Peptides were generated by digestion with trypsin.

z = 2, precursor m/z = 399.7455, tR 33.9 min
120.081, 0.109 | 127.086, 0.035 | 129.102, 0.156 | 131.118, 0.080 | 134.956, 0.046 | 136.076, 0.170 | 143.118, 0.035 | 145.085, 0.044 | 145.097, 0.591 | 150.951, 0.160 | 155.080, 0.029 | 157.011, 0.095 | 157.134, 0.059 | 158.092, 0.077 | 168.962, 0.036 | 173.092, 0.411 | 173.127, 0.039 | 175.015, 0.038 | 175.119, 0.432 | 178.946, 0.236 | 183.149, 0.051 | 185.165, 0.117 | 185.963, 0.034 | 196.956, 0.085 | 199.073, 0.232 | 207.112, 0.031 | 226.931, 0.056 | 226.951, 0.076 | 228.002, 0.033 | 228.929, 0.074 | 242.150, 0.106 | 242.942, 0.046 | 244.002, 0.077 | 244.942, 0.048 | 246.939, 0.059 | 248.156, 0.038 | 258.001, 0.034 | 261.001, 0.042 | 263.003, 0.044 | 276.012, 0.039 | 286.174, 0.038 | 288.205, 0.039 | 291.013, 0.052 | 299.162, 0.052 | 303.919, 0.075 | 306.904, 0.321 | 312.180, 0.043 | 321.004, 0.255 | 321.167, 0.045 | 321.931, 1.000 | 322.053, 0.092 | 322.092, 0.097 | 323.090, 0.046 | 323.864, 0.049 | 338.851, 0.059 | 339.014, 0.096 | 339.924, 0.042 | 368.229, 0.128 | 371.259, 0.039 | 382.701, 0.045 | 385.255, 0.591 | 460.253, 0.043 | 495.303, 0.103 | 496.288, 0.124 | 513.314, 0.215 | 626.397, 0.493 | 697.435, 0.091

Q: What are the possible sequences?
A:
* TALQPLR (99%)

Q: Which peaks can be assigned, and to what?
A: 145.10: a2, 155.08: b2-H2O, 158.09: y1-NH3, 173.09: b2, 175.12: y1, 286.17: b3, 288.21: y2, 368.23: y3-NH3, 385.26: y3, 495.30: y4-H2O, 496.29: y4-NH3, 513.31: y4, 626.40: y5, 697.44: y6

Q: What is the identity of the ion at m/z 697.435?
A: At m/z 697.435 the ion is y6, which denotes the last 6 residues (ALQPLR), charge 1+.

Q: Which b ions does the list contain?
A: b2 and b3.